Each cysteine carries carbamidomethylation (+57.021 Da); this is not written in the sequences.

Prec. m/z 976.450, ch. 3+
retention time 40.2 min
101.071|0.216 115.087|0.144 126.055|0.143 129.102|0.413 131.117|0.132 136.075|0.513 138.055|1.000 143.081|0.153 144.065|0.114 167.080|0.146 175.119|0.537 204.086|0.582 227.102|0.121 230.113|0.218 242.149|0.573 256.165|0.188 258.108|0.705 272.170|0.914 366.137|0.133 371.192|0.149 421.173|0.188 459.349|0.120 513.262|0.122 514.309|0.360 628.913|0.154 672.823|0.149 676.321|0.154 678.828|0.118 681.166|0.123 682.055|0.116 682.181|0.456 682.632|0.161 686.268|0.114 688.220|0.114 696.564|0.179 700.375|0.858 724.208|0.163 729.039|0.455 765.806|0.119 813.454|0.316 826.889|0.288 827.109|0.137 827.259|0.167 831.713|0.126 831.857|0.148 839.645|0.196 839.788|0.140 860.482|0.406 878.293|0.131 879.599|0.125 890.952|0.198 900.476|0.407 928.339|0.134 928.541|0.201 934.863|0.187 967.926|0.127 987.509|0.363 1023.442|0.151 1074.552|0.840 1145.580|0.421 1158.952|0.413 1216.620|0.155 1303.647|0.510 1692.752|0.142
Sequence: AAIQEYSTQENGTDDSAASSSLGENKPR as its M+1 isotope
Match confidence: 90%
Modified residues: none | Formula: C118H188N36O51 | Theoretical neutral mass: 2925.3224 Da | Explained intensity: 52% | Cleavages seen: 16 of 27 | Taxon: Homo sapiens | Residues whose order the peaks leave open: Q4-E5, S7-Q9, E10-D15, G23-E24, N25-K26
Fragment matches:
101.071|0.216 [Q immonium] 115.087|0.144 [a2] 126.055|0.143 [unknown] 129.102|0.413 [unknown] 131.117|0.132 [unknown] 136.075|0.513 [Y immonium] 138.055|1.000 [unknown] 143.081|0.153 [b2] 144.065|0.114 [unknown] 167.080|0.146 [unknown] 175.119|0.537 [y1] 204.086|0.582 [unknown] 227.102|0.121 [unknown] 230.113|0.218 [int(TQ)] 242.149|0.573 [int(IQ)] 256.165|0.188 [b3] 258.108|0.705 [int(QE)] 272.170|0.914 [y2] 366.137|0.133 [unknown] 371.192|0.149 [int(IQE)] 421.173|0.188 [int(QEY)] 459.349|0.120 [unknown] 513.262|0.122 [b5] 514.309|0.360 [y4] 628.913|0.154 [unknown] 672.823|0.149 [unknown] 676.321|0.154 [b6] 678.828|0.118 [unknown] 681.166|0.123 [unknown] 682.055|0.116 [unknown] 682.181|0.456 [unknown] 682.632|0.161 [unknown] 686.268|0.114 [unknown] 688.220|0.114 [unknown] 696.564|0.179 [unknown] 700.375|0.858 [y6] 724.208|0.163 [unknown] 729.039|0.455 [unknown] 765.806|0.119 [unknown] 813.454|0.316 [y7] 826.889|0.288 [unknown] 827.109|0.137 [unknown] 827.259|0.167 [unknown] 831.713|0.126 [unknown] 831.857|0.148 [unknown] 839.645|0.196 [unknown] 839.788|0.140 [unknown] 860.482|0.406 [unknown] 878.293|0.131 [unknown] 879.599|0.125 [unknown] 890.952|0.198 [unknown] 900.476|0.407 [y8] 928.339|0.134 [unknown] 928.541|0.201 [unknown] 934.863|0.187 [unknown] 967.926|0.127 [y19++] 987.509|0.363 [y9] 1023.442|0.151 [y20-NH3++] 1074.552|0.840 [y10] 1145.580|0.421 [y11] 1158.952|0.413 [unknown] 1216.620|0.155 [y12] 1303.647|0.510 [y13] 1692.752|0.142 [unknown]

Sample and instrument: Sample species: Homo sapiens. Peptides were produced with trypsin as the protease. The peptide ions were fragmented by HCD.